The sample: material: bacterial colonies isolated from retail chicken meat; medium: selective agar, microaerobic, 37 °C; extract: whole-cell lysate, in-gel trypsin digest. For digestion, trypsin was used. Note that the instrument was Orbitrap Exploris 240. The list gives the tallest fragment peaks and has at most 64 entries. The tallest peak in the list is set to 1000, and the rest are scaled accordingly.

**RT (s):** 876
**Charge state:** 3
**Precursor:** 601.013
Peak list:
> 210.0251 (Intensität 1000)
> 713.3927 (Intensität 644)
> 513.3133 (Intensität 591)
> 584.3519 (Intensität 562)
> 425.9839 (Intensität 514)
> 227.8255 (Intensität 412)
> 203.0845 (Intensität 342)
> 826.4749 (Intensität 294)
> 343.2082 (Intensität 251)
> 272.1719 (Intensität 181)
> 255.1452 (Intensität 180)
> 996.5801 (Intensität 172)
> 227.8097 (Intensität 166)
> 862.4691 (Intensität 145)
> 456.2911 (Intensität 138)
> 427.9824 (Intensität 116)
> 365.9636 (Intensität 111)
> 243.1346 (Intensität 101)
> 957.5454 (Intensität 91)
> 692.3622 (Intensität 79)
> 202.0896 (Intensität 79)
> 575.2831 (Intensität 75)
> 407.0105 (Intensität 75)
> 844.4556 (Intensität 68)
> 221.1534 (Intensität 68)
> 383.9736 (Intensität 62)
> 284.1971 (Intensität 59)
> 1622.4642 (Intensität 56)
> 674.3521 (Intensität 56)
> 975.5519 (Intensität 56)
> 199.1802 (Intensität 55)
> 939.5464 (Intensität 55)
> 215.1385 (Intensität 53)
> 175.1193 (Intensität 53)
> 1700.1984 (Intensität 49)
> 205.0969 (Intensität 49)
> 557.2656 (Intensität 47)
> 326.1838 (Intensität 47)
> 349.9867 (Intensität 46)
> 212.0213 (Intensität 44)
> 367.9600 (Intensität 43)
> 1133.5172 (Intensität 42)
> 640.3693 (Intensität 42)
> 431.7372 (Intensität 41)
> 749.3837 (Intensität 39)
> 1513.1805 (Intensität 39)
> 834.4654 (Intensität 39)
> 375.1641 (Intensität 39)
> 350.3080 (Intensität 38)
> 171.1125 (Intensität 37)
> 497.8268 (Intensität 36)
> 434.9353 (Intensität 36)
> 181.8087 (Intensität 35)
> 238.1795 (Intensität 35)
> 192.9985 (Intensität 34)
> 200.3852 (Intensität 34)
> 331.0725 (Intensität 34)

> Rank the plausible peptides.
  FGSTSLVLGLIEAGLAPR (very high)

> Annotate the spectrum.
171.1125  int LG
175.1193  y_1
205.0969  b_2
215.1385  int IE-CO
243.1346  int IE
255.1452  y_2-NH3
272.1719  y_2
284.1971  int LGL
326.1838  y_3-NH3
343.2082  y_3
375.1641  b_4-H2O
456.2911  y_4
513.3133  y_5
575.2831  b_6-H2O
584.3519  y_6
674.3521  b_7-H2O
692.3622  b_7
713.3927  y_7
826.4749  y_8
834.4654  a_9
844.4556  b_9-H2O
862.4691  b_9
957.5454  b_10-H2O
975.5519  b_10
996.5801  y_10

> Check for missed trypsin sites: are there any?
There are none.